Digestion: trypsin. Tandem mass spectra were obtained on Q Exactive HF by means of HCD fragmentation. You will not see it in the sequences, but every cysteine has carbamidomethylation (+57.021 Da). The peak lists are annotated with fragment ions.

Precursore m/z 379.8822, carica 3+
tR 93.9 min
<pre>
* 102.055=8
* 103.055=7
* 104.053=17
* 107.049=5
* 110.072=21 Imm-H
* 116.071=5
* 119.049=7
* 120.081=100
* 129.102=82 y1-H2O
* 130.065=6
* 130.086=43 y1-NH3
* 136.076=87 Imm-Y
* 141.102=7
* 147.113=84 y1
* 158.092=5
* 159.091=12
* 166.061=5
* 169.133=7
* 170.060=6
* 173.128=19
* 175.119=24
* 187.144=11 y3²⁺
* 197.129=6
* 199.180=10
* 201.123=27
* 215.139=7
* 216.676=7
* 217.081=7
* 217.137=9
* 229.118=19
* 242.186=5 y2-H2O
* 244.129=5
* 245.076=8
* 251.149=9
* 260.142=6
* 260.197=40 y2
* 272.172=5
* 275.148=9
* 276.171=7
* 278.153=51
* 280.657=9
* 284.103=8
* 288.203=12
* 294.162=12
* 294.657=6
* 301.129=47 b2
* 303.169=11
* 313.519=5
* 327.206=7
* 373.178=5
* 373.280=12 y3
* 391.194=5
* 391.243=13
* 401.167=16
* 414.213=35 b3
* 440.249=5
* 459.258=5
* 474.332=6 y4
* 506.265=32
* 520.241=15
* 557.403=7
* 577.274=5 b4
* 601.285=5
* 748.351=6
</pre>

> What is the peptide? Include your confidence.
YHLYSTILK
Chance of being right: 0.99

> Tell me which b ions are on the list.
b2, b3 and b4.

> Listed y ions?
y1, y2, y3 and y4.

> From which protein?
Inactive dipeptidyl peptidase 10 (DPP10, Q8N608), residues 767 to 775.

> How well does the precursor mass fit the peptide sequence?
Error in ppm: +1.6 (calculated m/z 379.8816).